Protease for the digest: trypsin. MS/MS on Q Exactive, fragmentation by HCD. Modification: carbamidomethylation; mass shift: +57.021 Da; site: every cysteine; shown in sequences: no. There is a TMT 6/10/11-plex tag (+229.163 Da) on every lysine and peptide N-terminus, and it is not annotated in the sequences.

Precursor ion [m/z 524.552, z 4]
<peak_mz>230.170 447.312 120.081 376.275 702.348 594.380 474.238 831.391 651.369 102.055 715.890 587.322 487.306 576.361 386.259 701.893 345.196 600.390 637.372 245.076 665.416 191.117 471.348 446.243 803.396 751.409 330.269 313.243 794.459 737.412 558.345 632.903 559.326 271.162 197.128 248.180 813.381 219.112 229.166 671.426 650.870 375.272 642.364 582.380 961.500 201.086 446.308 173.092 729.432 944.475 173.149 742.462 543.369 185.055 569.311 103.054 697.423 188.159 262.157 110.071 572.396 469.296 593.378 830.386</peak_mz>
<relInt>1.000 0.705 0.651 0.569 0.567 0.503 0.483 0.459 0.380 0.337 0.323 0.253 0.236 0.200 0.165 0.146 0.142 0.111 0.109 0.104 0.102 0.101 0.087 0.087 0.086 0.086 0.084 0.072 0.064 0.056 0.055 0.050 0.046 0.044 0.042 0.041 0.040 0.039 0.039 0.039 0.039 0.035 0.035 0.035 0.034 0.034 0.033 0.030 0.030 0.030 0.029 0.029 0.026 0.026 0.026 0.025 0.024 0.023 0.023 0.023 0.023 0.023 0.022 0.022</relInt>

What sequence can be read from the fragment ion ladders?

Precursor m/z 524.552, charge 4+, neutral mass 2094.179 Da.

y ladder (C-terminus first), start = water + proton (19.018):
y1 376.275: +357.257 = K(+229.16)
y2 447.312: +71.037 = A
y3 594.380: +147.068 = F
y4 665.416: +71.036 = A
y5 794.459: +129.043 = E
From the last y ion up to MH+: 1300.73 = an unassigned stretch

b-ion ladder, read starting at the N-terminus, from a single proton (1.007):
b1 345.196: +344.189 = D with the terminal +229.16
b2 474.238: +129.042 = E
b3 587.322: +113.084 = L/I
b4 702.348: +115.026 = D
b5 831.391: +129.043 = E
b6 944.475: +113.084 = L/I

b 944.475 plus y 794.459 differs from the neutral mass plus two protons by 357.26 = K(+229.16)

Assigned peptide DELDELKEAFAK, theoretical mass 2094.182 Da. The masses do not tell L from I, so that choice is not read from the ladders.

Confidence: 0.99
Fragment annotation: 376.275 [y1]; 447.312 [y2]; 594.380 [y3]; 665.416 [y4]; 794.459 [y5]; 576.361 [y6++]; 632.903 [y7++]; 697.423 [y8++]; 345.196 [b1]; 474.238 [b2]; 587.322 [b3]; 702.348 [b4]; 831.391 [b5]; 944.475 [b6]; 651.369 [b7++]; 715.890 [b8++]; 751.409 [b9++]; 569.311 [b3-H2O]; 813.381 [b5-H2O]; 642.364 [b7-H2O++]; 446.243 [a2]; 559.326 [a3]; 803.396 [a5]; 173.092 [int. EA-CO]; 191.117 [int. AF-CO]; 201.086 [int. EA]; 219.112 [int. AF]; 245.076 [int. DE]; 469.296 [int. KE-H2O]; 471.348 [int. LK]; 487.306 [int. KE]; 558.345 [int. KEA]; 582.380 [int. ELK-H2O]; 600.390 [int. ELK]; 671.426 [int. LKEA]; 729.432 [int. ELKE]; 102.055 [immonium E]; 120.081 [immonium F]; 230.170 [whole tag]